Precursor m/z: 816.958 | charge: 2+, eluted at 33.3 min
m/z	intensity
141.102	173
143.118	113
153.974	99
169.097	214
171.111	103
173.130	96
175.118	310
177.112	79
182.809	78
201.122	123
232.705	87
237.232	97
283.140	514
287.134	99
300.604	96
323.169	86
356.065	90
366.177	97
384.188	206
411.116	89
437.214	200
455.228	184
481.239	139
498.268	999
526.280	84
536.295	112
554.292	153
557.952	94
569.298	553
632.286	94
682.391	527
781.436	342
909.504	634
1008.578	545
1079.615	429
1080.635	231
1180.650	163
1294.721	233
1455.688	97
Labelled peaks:
175.118,y1 +R
498.268,y4 +PPE
569.298,y5 +A
682.391,y6 +I
909.504,y8 +QV
1008.578,y9 +V
1079.615,y10 +A
1180.650,y11 +T
1294.721,y12 +N
171.111,b2 +VA
554.292,b6
287.134,y2-NH3
384.188,y3-NH3
481.239,y4-NH3
143.118,a2
141.102,int. AP-CO
169.097,int. AP
283.140,int. PAN
Possible sequences: {"VAPANTAVQVIAPPER": "99%"}
Mods: none; Explained intensity: 71%; Backbone bonds with an ion: 10 of 15; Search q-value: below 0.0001; Taxon: Homo sapiens

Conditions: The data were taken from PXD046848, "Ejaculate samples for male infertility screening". The sample under study is from Homo sapiens. Sample details: material: spermatozoa; clinical group: healthy normozoospermic fertile. Digestion was done with trypsin. Instrument: Q Exactive HF.